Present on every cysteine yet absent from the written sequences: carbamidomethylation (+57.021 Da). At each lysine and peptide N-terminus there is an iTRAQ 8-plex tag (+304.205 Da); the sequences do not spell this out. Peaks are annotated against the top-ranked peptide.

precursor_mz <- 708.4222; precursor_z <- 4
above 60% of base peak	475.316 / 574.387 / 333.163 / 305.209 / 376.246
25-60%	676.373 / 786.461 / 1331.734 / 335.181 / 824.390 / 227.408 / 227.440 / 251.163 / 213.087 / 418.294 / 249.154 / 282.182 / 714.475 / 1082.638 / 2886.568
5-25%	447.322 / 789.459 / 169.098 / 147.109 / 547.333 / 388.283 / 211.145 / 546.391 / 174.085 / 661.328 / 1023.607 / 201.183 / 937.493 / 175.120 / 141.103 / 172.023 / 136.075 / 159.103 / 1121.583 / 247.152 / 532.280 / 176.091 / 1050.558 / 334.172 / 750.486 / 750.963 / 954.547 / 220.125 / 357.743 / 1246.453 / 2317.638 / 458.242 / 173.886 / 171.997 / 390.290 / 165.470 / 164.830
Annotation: 175.120 y1; 532.280 y5; 661.328 y6; 824.390 y7; 1050.558 y9; 1121.583 y10; 1331.734 y12; 376.246 b1; 475.316 b2; 574.387 b3; 786.461 b5; 954.547 b7; 750.486 b9^2; 447.322 a2; 546.391 a3; 282.182 PAL internal; 136.075 imm Y
Candidates:
- AVVPDPALKPLALLYEQAASR - confident, 99%
PTMs: only the fixed ones
Calculated mass: 2829.6578 Da
Error: +0.7 ppm
Matched intensity: 38%
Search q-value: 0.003

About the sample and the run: Species sampled: Capra hircus. Sample conditions: strain: Anhui white goat; material: ovary; itraq mix: prepubertal and pubertal ovaries. The proteins had been digested by trypsin. The measurements were made on Q Exactive HF.